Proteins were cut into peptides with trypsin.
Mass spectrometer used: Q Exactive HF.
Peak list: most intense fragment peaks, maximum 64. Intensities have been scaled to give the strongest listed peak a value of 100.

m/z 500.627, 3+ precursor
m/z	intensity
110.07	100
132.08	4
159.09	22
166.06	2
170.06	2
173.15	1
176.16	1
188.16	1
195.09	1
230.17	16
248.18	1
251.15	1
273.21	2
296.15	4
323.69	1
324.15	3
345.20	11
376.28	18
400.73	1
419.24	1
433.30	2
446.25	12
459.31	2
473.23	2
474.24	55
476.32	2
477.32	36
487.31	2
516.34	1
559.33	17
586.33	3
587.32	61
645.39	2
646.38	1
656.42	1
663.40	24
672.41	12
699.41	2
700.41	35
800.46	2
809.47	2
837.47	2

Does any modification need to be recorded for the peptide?
Yes (a TMT 6/10/11-plex tag on the N-terminus and a TMT 6/10/11-plex tag on K8).

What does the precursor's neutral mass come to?
1498.859 Da, from (m/z − 1.00728) × 3.

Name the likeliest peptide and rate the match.
(tmt)-DELLHWTK(tmt) (0.99)

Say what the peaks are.
110.07 immonium H
159.09 immonium W
230.17 whole tag
251.15 internal LH
296.15 internal HW-CO
323.69 y3-NH3++
324.15 internal HW
345.20 b1
376.28 y1
400.73 y4++
419.24 b5++
446.25 a2
459.31 y2-H2O
474.24 b2
477.32 y2
559.33 a3
587.32 b3
645.39 y3-H2O
646.38 y3-NH3
663.40 y3
672.41 a4
700.41 b4
800.46 y4
809.47 a5
837.47 b5

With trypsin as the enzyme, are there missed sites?
Count: 0.